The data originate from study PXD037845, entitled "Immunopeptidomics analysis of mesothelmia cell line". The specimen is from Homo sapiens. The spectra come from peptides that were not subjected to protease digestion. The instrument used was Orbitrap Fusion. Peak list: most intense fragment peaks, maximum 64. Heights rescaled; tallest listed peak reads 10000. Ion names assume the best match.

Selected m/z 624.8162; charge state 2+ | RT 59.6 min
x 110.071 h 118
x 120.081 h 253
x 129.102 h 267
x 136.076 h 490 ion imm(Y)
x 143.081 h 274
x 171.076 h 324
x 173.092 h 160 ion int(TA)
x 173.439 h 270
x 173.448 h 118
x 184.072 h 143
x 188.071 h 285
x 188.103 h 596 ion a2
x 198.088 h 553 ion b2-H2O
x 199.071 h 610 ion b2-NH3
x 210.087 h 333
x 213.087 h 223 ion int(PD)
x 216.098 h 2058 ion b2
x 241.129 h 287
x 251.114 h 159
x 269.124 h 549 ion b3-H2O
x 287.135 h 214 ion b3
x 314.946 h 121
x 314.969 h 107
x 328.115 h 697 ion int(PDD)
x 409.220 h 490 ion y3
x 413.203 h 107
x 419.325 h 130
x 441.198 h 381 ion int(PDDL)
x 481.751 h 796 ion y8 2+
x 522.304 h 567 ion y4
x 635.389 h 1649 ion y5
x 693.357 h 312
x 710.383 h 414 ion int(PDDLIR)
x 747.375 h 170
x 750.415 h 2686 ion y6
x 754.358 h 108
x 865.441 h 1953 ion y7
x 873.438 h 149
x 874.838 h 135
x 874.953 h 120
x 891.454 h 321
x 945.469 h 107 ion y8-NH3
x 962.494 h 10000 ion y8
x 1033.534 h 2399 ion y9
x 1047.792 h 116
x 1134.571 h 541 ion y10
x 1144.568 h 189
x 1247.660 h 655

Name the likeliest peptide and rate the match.
NTAPDDLIRYA
Chance of being right: 99%
Next best: -

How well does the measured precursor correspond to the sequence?
Error in ppm: +2.6 (calculated m/z 624.8146).

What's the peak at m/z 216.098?
Ion: b2. m/z: 216.098. Corresponds to the first 2 residues (NT), charge 1+.